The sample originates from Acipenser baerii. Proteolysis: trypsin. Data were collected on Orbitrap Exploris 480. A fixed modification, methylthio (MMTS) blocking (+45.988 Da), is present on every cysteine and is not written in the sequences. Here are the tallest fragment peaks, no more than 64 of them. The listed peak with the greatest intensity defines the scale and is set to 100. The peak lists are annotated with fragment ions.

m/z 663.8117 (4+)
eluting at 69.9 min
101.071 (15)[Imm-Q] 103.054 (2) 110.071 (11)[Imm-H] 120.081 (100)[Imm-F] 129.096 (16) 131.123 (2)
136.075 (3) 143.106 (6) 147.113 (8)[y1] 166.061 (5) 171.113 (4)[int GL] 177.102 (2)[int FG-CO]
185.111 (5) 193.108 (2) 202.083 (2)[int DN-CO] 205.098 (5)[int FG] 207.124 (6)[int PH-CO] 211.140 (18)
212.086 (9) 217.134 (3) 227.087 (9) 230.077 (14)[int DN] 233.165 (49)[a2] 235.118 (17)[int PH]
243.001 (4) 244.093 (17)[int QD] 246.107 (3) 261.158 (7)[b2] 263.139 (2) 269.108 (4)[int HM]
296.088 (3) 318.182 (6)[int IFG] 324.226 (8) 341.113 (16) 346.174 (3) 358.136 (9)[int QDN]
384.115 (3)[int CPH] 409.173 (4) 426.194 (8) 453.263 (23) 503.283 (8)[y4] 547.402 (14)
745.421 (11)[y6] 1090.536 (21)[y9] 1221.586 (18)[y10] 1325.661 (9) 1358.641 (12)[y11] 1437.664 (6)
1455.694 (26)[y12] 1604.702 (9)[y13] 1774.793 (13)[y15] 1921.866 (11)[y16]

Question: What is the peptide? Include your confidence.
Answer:
  FIQDNIFGLCPHMTEDNKDQIK (prob. 99%)